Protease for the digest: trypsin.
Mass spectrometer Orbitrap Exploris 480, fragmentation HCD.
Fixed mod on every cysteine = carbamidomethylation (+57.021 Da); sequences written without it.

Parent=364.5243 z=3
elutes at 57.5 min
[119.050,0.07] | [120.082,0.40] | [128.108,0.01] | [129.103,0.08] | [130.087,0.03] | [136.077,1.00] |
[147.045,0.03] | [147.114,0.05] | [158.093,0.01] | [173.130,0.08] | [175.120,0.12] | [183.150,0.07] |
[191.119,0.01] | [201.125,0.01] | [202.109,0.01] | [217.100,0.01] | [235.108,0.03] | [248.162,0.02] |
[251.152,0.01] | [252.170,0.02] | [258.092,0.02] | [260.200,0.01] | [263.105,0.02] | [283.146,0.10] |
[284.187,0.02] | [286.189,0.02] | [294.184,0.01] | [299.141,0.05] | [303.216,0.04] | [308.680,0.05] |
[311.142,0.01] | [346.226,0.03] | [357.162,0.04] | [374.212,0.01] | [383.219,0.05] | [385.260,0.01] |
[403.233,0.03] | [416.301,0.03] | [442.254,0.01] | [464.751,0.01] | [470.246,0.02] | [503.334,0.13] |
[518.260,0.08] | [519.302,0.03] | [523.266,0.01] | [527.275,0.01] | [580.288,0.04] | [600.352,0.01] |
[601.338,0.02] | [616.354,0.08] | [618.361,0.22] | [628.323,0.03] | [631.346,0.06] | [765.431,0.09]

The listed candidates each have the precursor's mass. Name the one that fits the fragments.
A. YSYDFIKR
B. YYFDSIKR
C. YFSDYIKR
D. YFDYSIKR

Choice B (YYFDSIKR). b and y ions with a match: 4 for A, 9 for B, 5 for C and 7 for D.

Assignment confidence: 99%
Peak labels: 175.120 y1, 303.216 y2, 416.301 y3, 503.334 y4, 252.170 y4 2+, 618.361 y5, 765.431 y6, 383.219 y6 2+, 464.751 y7 2+, 158.093 y1-NH3, 286.189 y2-NH3, 600.352 y5-H2O, 601.338 y5-NH3, 374.212 y6-H2O 2+, 299.141 a2, 173.130 internal-SI-CO, 201.125 internal-SI, 235.108 internal-FD-CO, 263.105 internal-FD, 283.146 internal-YF-CO, 311.142 internal-YF, 120.082 immonium F, 136.077 immonium Y